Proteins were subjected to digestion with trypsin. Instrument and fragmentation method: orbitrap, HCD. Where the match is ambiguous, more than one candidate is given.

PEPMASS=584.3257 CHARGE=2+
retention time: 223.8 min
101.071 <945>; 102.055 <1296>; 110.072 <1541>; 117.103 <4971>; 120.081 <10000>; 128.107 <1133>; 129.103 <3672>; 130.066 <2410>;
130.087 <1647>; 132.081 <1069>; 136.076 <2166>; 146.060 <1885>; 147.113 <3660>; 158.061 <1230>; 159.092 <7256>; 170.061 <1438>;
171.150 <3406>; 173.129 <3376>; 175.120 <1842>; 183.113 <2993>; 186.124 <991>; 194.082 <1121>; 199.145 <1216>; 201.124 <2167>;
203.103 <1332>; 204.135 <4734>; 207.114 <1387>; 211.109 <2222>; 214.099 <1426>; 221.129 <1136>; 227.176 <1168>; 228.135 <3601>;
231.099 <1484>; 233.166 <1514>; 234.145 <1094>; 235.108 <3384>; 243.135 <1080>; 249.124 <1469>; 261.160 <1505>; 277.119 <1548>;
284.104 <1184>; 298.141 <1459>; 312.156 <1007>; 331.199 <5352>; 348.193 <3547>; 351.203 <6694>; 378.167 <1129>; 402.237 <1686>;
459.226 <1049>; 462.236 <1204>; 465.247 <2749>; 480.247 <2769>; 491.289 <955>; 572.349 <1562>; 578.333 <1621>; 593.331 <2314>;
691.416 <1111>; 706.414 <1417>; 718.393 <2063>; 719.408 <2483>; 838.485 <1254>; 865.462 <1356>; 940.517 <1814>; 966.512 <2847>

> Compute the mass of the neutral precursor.
1166.637 Da, calculated as (m/z − 1.00728) × 2.

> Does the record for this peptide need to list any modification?
No, nothing to report.

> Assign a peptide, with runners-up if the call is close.
VTEFLINFGK (99%)

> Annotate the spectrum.
147.113 is y1 +K; 204.135 is y2 +G; 351.203 is y3 +F; 465.247 is y4 +N; 578.333 is y5 +I; 691.416 is y6 +L; 838.485 is y7 +F; 201.124 is b2 +VT; 129.103 is y1-H2O; 130.087 is y1-NH3; 186.124 is y2-H2O; 183.113 is b2-H2O; 312.156 is b3-H2O; 459.226 is b4-H2O; 173.129 is a2; 378.167 is internal TEF; 102.055 is Imm-E; 120.081 is Imm-F

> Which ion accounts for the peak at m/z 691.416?
Assignment for m/z 691.416: y6, i.e. the last 6 residues (LINFGK), charge 1+.